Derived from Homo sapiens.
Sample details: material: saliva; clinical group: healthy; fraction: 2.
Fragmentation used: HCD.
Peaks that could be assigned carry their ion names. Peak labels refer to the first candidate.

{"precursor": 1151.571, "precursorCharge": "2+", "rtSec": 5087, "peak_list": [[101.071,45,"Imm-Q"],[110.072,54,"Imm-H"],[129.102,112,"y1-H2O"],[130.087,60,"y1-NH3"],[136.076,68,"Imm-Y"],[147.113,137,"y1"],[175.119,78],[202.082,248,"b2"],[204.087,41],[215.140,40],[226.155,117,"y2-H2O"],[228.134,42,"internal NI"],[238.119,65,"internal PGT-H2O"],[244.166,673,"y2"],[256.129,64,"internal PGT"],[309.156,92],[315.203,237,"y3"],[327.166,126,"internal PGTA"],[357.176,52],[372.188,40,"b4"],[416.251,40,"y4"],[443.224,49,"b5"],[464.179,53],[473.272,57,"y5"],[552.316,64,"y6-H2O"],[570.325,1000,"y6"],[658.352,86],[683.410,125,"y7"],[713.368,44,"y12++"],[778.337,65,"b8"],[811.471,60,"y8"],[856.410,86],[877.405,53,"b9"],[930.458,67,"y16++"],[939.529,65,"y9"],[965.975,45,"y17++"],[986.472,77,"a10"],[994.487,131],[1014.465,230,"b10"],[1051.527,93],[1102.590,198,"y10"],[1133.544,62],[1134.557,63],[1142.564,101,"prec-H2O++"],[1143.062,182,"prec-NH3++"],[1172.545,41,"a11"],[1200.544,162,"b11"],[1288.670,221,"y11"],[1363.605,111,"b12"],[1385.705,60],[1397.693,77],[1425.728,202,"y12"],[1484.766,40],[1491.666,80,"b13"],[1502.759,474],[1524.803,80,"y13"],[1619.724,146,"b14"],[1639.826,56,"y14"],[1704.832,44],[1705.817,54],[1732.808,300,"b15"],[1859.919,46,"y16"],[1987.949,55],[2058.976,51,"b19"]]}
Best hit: SNIGAGYDVHWYQQLPGTAPK (prob. 0.99)
Modified residues: none
Molecular formula: C105H152N28O31
Monoisotopic mass: 2301.1178 Da
Intensity explained: 78%
Protein match: Immunoglobulin lambda variable 1-40 (IGLV1-40, P01703)
Location: 46-66
Residues the ladder does not order: S1-N2, I3-G4, G6-Y7